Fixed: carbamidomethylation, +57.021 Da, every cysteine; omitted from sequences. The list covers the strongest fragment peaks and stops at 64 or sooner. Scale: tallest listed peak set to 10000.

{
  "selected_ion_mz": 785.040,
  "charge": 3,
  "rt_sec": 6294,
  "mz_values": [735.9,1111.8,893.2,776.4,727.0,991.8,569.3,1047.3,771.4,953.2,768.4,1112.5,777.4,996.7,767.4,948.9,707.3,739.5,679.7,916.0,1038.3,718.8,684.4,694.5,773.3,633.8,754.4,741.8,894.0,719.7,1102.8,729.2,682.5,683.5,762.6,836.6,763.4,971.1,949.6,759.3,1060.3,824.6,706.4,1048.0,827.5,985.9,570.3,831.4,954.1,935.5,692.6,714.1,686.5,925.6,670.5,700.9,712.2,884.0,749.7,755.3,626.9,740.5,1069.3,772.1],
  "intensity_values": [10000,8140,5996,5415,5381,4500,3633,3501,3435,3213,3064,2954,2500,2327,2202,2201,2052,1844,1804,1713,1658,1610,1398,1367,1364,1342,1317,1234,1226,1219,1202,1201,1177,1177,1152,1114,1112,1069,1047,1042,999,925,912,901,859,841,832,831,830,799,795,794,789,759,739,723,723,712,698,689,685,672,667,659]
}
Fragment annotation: y6 at 706.4, y15(2+) at 836.6, y16(2+) at 893.2, y18(2+) at 971.1, y20(2+) at 1069.3, b6 at 569.3, b7 at 682.5, b14(2+) at 739.5, b16(2+) at 824.6, b18(2+) at 953.2, b19(2+) at 996.7, b20(2+) at 1047.3, b21(2+) at 1111.8, y16-H2O(2+) at 884.0, b6 iso1 at 570.3
Ranked matches: {"TDPVGVLYEDGDDTVATRSTEL": "99%"}
Modifications: none | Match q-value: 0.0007 | Protein's organism: Homo sapiens | Precursor neutral mass: 2352.098 Da | Stretches of unproven order: T1-D2, P3-V4, G5-V6, Y8-T14, V15-A16, T17-R18

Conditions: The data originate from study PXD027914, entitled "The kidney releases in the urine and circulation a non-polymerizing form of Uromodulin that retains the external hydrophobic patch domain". The origin of the sample is Homo sapiens. Recorded for this sample: method: Orbitrap Fusion Lumos, chymotrypsin digest, CID. Proteins were digested with chymotrypsin. Ions fragmented via CID. Fragment masses are of low resolution, good to about 0.5 m/z.